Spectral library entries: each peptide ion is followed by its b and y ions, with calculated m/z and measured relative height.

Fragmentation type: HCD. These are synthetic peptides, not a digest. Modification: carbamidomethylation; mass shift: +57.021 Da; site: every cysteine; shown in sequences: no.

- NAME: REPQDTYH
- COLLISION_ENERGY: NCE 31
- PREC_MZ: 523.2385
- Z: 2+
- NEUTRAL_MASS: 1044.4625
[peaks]
156.077 = 100 = y1
286.151 = 7 = b2
313.648 = 2 = b5++
319.140 = 11 = y2
364.172 = 3 = b6++
420.188 = 9 = y3
511.262 = 5 = b4
626.289 = 26 = b5
727.337 = 21 = b6
760.326 = 6 = y6
890.400 = 53 = b7

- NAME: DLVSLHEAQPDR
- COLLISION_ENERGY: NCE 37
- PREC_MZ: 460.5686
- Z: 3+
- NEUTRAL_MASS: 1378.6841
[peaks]
175.119 = 67 = y1
194.103 = 2 = y3++
229.118 = 37 = b2
290.146 = 3 = y2
328.187 = 1 = b3
387.199 = 46 = y3
426.702 = 86 = y7++
483.244 = 7 = y8++
497.254 = 3 = b9++
515.257 = 13 = y4
526.760 = 12 = y9++
576.294 = 6 = y10++
586.294 = 87 = y5
715.337 = 100 = y6
852.396 = 36 = y7
965.480 = 5 = y8
1052.512 = 4 = y9

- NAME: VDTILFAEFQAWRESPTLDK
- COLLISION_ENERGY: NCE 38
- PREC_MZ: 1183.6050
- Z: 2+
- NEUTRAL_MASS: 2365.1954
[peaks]
147.113 = 13 = y1
215.103 = 49 = b2
262.140 = 19 = y2
316.150 = 100 = b3
375.224 = 9 = y3
429.234 = 25 = b4
476.271 = 2 = y4
542.318 = 9 = b5
573.324 = 23 = y5
660.356 = 7 = y6
912.949 = 2 = y15++
945.500 = 10 = y8
1131.579 = 12 = y9
1202.616 = 19 = y10
1330.675 = 13 = y11
1477.743 = 15 = y12
1606.786 = 8 = y13
1677.823 = 13 = y14
1824.891 = 3 = y15

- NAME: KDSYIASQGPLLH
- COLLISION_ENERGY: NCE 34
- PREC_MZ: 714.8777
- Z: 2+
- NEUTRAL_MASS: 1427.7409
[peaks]
156.077 = 100 = y1
244.129 = 24 = b2
269.161 = 29 = y2
331.161 = 8 = b3
382.245 = 5 = y3
475.733 = 4 = b9++
479.298 = 17 = y4
494.225 = 8 = b4
536.319 = 22 = y5
607.309 = 10 = b5
664.378 = 3 = y6
678.346 = 9 = b6
751.410 = 19 = y7
765.378 = 3 = b7
822.447 = 29 = y8
893.436 = 4 = b8
935.531 = 14 = y9
950.458 = 13 = b9
1098.594 = 4 = y10
1160.595 = 9 = b11
1185.626 = 9 = y11
1273.679 = 7 = b12
1300.653 = 8 = y12

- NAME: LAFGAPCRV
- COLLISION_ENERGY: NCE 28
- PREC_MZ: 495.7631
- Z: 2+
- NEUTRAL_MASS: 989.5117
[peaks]
185.128 = 33 = b2
266.139 = 12 = y4++
274.187 = 1 = y2
301.658 = 8 = y5++
332.197 = 3 = b3
389.218 = 4 = b4
403.703 = 24 = y7++
434.218 = 2 = y3
460.255 = 3 = b5
531.271 = 100 = y4
602.308 = 21 = y5
659.329 = 85 = y6
806.398 = 73 = y7
877.435 = 22 = y8

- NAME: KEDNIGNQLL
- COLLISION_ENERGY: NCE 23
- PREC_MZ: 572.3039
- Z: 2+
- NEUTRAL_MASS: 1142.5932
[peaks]
132.102 = 14 = y1
245.186 = 24 = y2
329.164 = 2 = b6++
373.172 = 3 = b3
373.245 = 4 = y3
386.185 = 11 = b7++
450.215 = 85 = b8++
487.215 = 5 = b4
487.287 = 2 = y4
506.757 = 42 = b9++
544.309 = 9 = y5
600.299 = 35 = b5
771.363 = 11 = b7
899.422 = 100 = b8
1012.506 = 24 = b9

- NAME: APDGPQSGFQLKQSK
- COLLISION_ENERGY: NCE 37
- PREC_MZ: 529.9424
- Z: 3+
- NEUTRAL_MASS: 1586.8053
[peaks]
147.113 = 30 = y1
169.097 = 31 = b2
234.145 = 60 = y2
284.124 = 23 = b3
302.195 = 4 = y5++
341.146 = 16 = b4
362.203 = 62 = y3
366.224 = 3 = y6++
439.758 = 9 = y7++
468.269 = 13 = y8++
490.298 = 99 = y4
511.785 = 25 = y9++
566.257 = 8 = b6
575.814 = 8 = y10++
603.382 = 82 = y5
624.341 = 63 = y11++
652.852 = 81 = y12++
710.365 = 52 = y13++
731.441 = 44 = y6
758.891 = 8 = y14++
857.379 = 8 = b9
878.509 = 29 = y7
935.531 = 64 = y8
985.437 = 3 = b10
1022.563 = 100 = y9
1150.621 = 14 = y10

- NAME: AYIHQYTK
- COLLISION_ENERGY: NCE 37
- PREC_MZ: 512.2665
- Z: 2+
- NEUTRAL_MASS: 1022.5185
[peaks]
147.113 = 42 = y1
235.108 = 61 = b2
248.160 = 23 = y2
338.674 = 70 = y5++
395.216 = 18 = y6++
411.224 = 27 = y3
476.748 = 8 = y7++
485.251 = 15 = b4
539.282 = 57 = y4
613.309 = 12 = b5
676.341 = 100 = y5
789.425 = 37 = y6

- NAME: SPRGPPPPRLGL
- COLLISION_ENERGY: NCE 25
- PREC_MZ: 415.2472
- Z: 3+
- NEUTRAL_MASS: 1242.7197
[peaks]
132.102 = 3 = y1
248.137 = 71 = b5++
296.664 = 76 = b6++
326.711 = 5 = y6++
345.190 = 17 = b7++
375.237 = 4 = y7++
398.215 = 10 = b4
458.309 = 2 = y4
495.267 = 10 = b5
555.361 = 100 = y5
556.820 = 3 = b11++
578.851 = 2 = y11++
592.320 = 4 = b6
652.414 = 71 = y6
749.467 = 11 = y7

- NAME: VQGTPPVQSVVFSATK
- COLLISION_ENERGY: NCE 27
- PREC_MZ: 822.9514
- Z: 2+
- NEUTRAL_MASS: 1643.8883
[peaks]
228.134 = 21 = b2
248.160 = 1 = y2
285.156 = 6 = b3
386.203 = 14 = b4
406.230 = 2 = y4
553.298 = 2 = y5
581.827 = 1 = y11++
630.353 = 100 = y12++
652.366 = 2 = y6
680.877 = 2 = y13++
838.467 = 3 = y8
966.525 = 4 = y9
1162.647 = 7 = y11
1259.699 = 50 = y12
1360.747 = 1 = y13
1417.769 = 12 = y14

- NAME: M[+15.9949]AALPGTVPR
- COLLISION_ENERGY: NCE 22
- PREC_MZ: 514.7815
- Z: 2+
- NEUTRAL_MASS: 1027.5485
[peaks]
219.080 = 24 = b2
272.172 = 4 = y2
290.117 = 33 = b3
313.685 = 4 = y6++
371.240 = 2 = y3
403.201 = 35 = b4
500.254 = 1 = b5
529.309 = 2 = y5
626.362 = 100 = y6
739.446 = 22 = y7
757.391 = 2 = b8
810.483 = 19 = y8
881.520 = 2 = y9